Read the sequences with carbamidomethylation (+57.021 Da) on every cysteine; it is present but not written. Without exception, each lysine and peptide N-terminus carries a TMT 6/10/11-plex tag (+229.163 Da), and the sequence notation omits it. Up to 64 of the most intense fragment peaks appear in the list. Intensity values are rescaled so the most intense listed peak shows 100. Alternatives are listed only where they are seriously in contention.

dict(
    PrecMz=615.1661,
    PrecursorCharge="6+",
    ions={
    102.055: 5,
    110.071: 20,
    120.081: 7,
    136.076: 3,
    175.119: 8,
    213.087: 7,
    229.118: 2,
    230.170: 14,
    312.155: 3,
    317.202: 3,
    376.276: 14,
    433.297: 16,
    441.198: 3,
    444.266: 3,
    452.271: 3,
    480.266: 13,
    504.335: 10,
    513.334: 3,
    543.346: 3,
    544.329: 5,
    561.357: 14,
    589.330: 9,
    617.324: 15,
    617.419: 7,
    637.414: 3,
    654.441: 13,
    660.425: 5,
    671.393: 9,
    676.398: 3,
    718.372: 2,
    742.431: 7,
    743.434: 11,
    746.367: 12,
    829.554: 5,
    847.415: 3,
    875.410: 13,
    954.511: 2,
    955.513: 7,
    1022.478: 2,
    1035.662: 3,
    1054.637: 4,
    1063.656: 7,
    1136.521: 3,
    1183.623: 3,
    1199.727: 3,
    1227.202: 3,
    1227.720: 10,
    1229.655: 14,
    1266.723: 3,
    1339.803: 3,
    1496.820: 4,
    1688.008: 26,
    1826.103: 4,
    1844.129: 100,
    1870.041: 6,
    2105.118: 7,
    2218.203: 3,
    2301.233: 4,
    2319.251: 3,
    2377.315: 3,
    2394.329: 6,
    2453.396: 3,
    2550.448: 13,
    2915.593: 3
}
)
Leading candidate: SYHEEFNPPKEPMKDDITGEPLIRR, 99%
Share of listed intensity explained: 35%
Backbone bonds with an ion: 12 of 24
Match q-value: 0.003
From protein: Adenylate kinase 2, mitochondrial (AK2, P54819)
Position in protein: 151-175
Taxon: Homo sapiens
Precursor neutral mass: 3684.953 Da
Residues the ladder does not order: P9-E11, P12-D16, I17-E20, P21-R24
Peak assignments:
mz,ion
102.055,Imm-E
110.071,Imm-H
120.081,Imm-F
136.076,Imm-Y
175.119,y1
230.170,whole tag
317.202,b1
452.271,a2
480.266,b2
589.330,a3
617.324,b3
637.414,y5-NH3
654.441,y5
718.372,a4
746.367,b4
847.415,a5
875.410,b5
1022.478,b6
1054.637,y9
1136.521,b7
1227.202,y17 2+
1266.723,y18-H2O 2+
1870.041,y14
2453.396,y17
2550.448,y18

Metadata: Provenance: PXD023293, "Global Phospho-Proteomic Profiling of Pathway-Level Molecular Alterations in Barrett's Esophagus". organism=Homo sapiens. Sample conditions: material: esophageal biopsy; multiplexed: Barrett's esophagus, paired adjacent normal and non-Barrett's control biopsies. Protease for the digest: trypsin. Tandem mass spectra were obtained on Q Exactive HF-X. These are deconvoluted peaks, so an ion of higher charge, the precursor included, can appear at its 1+ m/z.